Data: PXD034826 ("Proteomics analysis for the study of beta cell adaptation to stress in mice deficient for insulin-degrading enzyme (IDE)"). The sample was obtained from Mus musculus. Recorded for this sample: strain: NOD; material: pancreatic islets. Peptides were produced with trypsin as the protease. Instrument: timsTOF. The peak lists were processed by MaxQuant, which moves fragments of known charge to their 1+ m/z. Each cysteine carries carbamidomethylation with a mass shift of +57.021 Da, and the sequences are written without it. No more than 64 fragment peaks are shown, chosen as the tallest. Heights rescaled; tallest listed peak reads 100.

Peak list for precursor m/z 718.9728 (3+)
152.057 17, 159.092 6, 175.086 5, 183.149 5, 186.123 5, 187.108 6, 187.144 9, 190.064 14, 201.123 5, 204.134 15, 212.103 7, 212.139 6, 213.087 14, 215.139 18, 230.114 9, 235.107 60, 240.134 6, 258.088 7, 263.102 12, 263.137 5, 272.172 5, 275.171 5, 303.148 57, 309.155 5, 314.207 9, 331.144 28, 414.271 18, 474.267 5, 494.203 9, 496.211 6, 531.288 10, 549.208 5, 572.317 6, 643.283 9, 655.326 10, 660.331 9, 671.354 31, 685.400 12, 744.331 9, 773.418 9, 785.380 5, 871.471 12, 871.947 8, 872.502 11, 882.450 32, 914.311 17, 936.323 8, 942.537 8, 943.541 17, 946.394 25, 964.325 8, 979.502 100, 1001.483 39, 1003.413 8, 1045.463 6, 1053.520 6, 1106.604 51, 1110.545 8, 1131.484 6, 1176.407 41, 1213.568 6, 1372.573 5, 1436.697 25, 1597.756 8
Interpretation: DFSEDQGYPDPPNPCPLGK and a sodium ion in place of a proton (+21.982 Da), position not fixed by the fragments, probability 40%
Observed mass: 2153.897 Da
Explained peaks:
152.057 17 "unassigned", 159.092 6 "unassigned", 175.086 5 "unassigned", 183.149 5 "unassigned", 186.123 5 "y2-H2O", 187.108 6 "y2-NH3", 187.144 9 "unassigned", 190.064 14 "unassigned", 201.123 5 "unassigned", 204.134 15 "y2", 212.103 7 "unassigned", 212.139 6 "unassigned", 213.087 14 "unassigned", 215.139 18 "unassigned", 230.114 9 "unassigned", 235.107 60 "a2", 240.134 6 "unassigned", 258.088 7 "unassigned", 263.102 12 "b2", 263.137 5 "unassigned", 272.172 5 "unassigned", 275.171 5 "unassigned", 303.148 57 "unassigned", 309.155 5 "int. PPN", 314.207 9 "unassigned", 331.144 28 "unassigned", 414.271 18 "y4", 474.267 5 "unassigned", 494.203 9 "unassigned", 496.211 6 "unassigned", 531.288 10 "unassigned", 549.208 5 "unassigned", 572.317 6 "unassigned", 643.283 9 "unassigned", 655.326 10 "unassigned", 660.331 9 "unassigned", 671.354 31 "y6", 685.400 12 "unassigned", 744.331 9 "unassigned", 773.418 9 "unassigned", 785.380 5 "unassigned", 871.471 12 "unassigned", 871.947 8 "unassigned", 872.502 11 "unassigned", 882.450 32 "y8", 914.311 17 "unassigned", 936.323 8 "unassigned", 942.537 8 "unassigned", 943.541 17 "unassigned", 946.394 25 "unassigned", 964.325 8 "unassigned", 979.502 100 "y9", 1001.483 39 "unassigned", 1003.413 8 "unassigned", 1045.463 6 "unassigned", 1053.520 6 "unassigned", 1106.604 51 "unassigned", 1110.545 8 "unassigned", 1131.484 6 "unassigned", 1176.407 41 "b10", 1213.568 6 "y11", 1372.573 5 "unassigned", 1436.697 25 "unassigned", 1597.756 8 "unassigned"